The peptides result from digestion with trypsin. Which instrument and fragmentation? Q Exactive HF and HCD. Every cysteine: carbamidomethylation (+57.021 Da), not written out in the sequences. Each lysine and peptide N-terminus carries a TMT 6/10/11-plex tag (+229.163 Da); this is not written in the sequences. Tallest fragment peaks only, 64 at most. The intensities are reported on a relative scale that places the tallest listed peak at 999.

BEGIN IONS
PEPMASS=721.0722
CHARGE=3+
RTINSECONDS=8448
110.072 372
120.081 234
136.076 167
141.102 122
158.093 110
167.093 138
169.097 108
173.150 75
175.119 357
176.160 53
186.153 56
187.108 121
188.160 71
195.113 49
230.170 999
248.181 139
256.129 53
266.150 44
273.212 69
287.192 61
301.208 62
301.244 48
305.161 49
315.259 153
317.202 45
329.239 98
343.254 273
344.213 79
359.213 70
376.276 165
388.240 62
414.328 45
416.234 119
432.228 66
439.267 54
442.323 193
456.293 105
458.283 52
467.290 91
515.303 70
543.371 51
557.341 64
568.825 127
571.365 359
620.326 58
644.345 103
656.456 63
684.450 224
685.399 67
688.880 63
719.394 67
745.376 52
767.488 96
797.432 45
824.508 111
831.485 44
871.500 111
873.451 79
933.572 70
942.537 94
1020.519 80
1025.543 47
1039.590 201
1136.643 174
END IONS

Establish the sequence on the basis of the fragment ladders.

Precursor m/z 721.0722 at 3+ works out to 2160.195 Da neutral mass.

Beginning at water plus a proton (19.018), read the y ions from the C-terminus:
y1 175.119: +156.101 = R
y? 456.293: +281.174 = an open gap
y? 557.341: +101.048 = T
y? 685.399: +128.058 = Q
y? 871.500: +186.101 = a mass that would fit S + V
y? 942.537: +71.037 = A
y? 1039.590: +97.053 = P
y? 1136.643: +97.053 = P
Intact peptide (MH+) less the final y ion: 1024.56 = an open gap

The b ladder begins at 1.007 (a proton) and is read from the N-terminus:
b1 343.254: +342.247 = L/I with the terminal +229.16
b2 442.323: +99.069 = V
b3 571.365: +129.042 = E
b4 684.450: +113.085 = L/I
b5 831.485: +147.035 = M(+15.99)

Given the precursor mass, the b ion at 831.485 and the y ion at 1136.643 break bonds that are 194.08 apart: a mass that would fit G + H

So far the sequence reads LVELM[+15.9949](194.08 Da)PPA(186.101 Da)QT(281.174 Da)R, with masses in place of the unread parts. L is written for L/I.

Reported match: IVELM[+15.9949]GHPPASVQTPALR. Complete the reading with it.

194.08 Da is GH, whose residues add up to 194.080.
186.101 Da is SV, whose residues add up to 186.100.
281.174 Da is PAL, whose residues add up to 281.174.
Its calculated mass is 2160.193 Da, and the precursor gives 2160.195.

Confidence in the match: 0.99
Annotation: 175.12 y1, 456.29 y4, 557.34 y5, 685.40 y6, 871.50 y8, 942.54 y9, 1039.59 y10, 1136.64 y11, 568.83 y11++, 343.25 b1, 442.32 b2, 571.37 b3, 684.45 b4, 831.49 b5, 158.09 y1-NH3, 439.27 y4-NH3, 767.49 b5-CH4SO, 824.51 b6-CH4SO, 315.26 a1, 414.33 a2, 543.37 a3, 656.46 a4, 141.10 internal-PA-CO, 169.10 internal-PA, 187.11 internal-SV, 195.11 internal-PP, 256.13 internal-PAS, 266.15 internal-PPA, 110.07 H immonium, 230.17 tag ion